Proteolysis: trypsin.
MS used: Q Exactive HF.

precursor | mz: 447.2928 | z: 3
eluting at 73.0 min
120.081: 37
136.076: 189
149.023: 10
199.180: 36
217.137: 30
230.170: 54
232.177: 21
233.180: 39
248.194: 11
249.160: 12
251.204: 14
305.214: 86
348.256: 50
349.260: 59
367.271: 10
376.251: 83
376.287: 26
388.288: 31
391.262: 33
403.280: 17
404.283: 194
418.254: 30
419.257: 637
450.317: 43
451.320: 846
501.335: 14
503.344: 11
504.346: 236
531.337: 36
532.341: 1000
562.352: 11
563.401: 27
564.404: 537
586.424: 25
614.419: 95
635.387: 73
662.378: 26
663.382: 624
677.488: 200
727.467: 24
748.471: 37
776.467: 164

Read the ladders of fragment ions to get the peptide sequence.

Precursor m/z 447.2928, charge 3+, neutral mass 1338.857 Da.

Reading the y ions from the C-terminus, with water plus a proton (19.018) as the start:
y1 451.320: +432.302 = K(+304.21)
y2 564.404: +113.084 = L/I
y3 677.488: +113.084 = L/I
The gap from the last y ion to the whole peptide (MH+) is 662.38, which corresponds to a gap, left open

In the b series, reading runs from the N-terminus and begins at a proton (1.007):
b? 419.257: +418.250 = tentatively N, or G + G, after taking off the terminal +304.21
b? 532.341: +113.084 = L/I
b? 663.382: +131.041 = M
b? 776.467: +113.085 = L/I
From the final b ion to the whole peptide (MH+ minus water): 545.39 = possibly K(+304.21) + L/I (order not shown)

Reading, N- to C-terminus: [418.250 Da]LMLLK[TMTpro] (unresolved stretches are given as masses). Each L may be isoleucine.

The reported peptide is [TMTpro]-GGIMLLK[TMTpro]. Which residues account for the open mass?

Gap 418.250 -> [TMTpro]-GG (418.250)
Peptide mass: 1338.855 Da (calculated).

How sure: confident
Marked peaks: [(305.214, "tag ion"), (391.262, "a(2)"), (419.257, "b(2)"), (451.320, "y(1)"), (504.346, "a(3)"), (532.341, "b(3)"), (564.404, "y(2)"), (635.387, "a(4)"), (663.382, "b(4)"), (677.488, "y(3)"), (748.471, "a(5)"), (776.467, "b(5)")]